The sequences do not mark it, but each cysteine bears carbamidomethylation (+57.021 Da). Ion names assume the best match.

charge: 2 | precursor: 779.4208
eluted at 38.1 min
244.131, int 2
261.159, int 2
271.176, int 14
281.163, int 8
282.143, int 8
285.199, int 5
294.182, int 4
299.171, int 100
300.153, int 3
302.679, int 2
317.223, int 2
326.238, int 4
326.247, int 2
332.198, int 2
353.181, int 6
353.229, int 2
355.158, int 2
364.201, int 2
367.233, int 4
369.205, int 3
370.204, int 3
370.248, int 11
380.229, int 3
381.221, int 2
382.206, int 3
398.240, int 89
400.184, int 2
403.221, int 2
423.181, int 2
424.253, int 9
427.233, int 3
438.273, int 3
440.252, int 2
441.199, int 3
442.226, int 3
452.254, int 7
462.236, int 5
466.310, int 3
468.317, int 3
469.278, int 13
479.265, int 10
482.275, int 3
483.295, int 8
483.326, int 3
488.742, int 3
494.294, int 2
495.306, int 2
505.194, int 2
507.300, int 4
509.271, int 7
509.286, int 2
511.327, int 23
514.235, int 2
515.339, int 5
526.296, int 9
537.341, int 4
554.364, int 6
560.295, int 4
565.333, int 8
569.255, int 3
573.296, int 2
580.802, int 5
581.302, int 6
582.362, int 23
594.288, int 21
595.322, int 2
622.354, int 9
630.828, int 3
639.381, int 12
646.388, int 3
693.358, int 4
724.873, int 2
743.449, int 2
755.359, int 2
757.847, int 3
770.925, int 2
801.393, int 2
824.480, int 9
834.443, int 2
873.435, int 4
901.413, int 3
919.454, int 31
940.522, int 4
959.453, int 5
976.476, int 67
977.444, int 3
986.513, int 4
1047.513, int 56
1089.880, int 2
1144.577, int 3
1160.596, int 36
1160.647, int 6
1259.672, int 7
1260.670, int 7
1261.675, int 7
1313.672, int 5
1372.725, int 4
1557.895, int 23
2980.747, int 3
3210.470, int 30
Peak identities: 294.182 -> y2; 479.265 -> y4; 594.288 -> y5; 693.358 -> y6; 919.454 -> y8; 976.476 -> y9; 488.742 -> y9^2; 1047.513 -> y10; 1160.596 -> y11; 580.802 -> y11^2; 1259.672 -> y12; 299.171 -> b3; 398.240 -> b4; 511.327 -> b5; 582.362 -> b6; 639.381 -> b7; 462.236 -> y4-17; 959.453 -> y9-17; 281.163 -> b3-18; 282.143 -> b3-17; 380.229 -> b4-18; 494.294 -> b5-17; 565.333 -> b6-17; 622.354 -> b7-17; 271.176 -> a3; 370.248 -> a4; 483.326 -> a5; 554.364 -> a6; 326.247 -> int(LVI); 400.184 -> int(VDAN); 441.199 -> int(PEVD); 581.302 -> y11^2 isotope; 1260.670 -> y12 isotope; 1261.675 -> y12 2nd isotope
Ranked matches:
  NALVIAGPEVDANFK (confidence 99%)
PTMs: none | Formula: C70H112N18O22 | Precursor error: +4.6 ppm | Bonds covered: 9 of 14 | From protein: Large ribosomal subunit protein uL4 (rplD, B8H4D5) | Taxon: Caulobacter vibrioides | Measured neutral mass: 1556.827 Da

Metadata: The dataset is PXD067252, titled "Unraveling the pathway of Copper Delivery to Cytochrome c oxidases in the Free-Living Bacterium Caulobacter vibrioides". The sample analysed here came from Caulobacter vibrioides NA1000. The sample: strain: NA1000; material: whole cells. The digest was prepared with trypsin. Instrument: timsTOF Pro.